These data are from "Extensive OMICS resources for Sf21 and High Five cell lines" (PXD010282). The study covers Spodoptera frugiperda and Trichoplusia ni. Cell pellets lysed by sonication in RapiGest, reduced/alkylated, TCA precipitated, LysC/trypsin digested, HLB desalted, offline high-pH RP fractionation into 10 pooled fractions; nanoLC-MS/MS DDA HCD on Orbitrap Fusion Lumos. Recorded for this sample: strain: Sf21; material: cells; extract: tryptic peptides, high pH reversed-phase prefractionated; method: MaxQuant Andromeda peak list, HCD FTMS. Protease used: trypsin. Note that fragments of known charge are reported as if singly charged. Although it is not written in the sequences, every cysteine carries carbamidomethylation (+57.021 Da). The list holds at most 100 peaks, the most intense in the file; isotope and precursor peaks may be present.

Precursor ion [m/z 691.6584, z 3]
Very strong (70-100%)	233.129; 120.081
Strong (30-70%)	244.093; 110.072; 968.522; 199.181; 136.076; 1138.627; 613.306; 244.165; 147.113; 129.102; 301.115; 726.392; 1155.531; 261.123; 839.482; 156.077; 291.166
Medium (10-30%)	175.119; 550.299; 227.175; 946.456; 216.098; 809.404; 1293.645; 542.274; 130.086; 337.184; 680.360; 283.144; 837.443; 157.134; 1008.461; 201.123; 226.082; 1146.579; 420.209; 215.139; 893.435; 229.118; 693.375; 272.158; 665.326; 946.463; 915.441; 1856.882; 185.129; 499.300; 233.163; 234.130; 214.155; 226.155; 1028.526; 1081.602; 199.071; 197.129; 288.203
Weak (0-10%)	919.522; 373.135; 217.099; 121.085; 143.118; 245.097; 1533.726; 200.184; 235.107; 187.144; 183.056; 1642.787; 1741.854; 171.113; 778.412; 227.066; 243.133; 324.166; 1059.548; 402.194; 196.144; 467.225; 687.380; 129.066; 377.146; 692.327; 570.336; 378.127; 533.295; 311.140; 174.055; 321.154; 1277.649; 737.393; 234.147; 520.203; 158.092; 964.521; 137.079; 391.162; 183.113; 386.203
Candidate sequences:
1. PYFDQEFSLHEFIEGSK - very high, 98%
Precursor mass error: +0.3 ppm
Explained intensity: 36%
Bonds covered: 12 of 16
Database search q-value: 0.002
Ion assignments:
110.072: imm. H
120.081: imm. F
121.085: imm. F M+1
129.102: y1-H2O
130.086: y1-NH3
136.076: imm. Y
137.079: imm. Y M+1
147.113: y1
233.129: a2
234.130: a2 M+1
234.147: y2
261.123: b2
291.166: y3
373.135: int. DQE
391.162: int. FDQ
402.194: y4-H2O
420.209: y4
467.225: int. SLHE
520.203: int. FDQE
533.295: y5
680.360: y6
809.404: y7
946.463: y8
1059.548: y9
1146.579: y10
1293.645: y11
1533.726: y13-NH3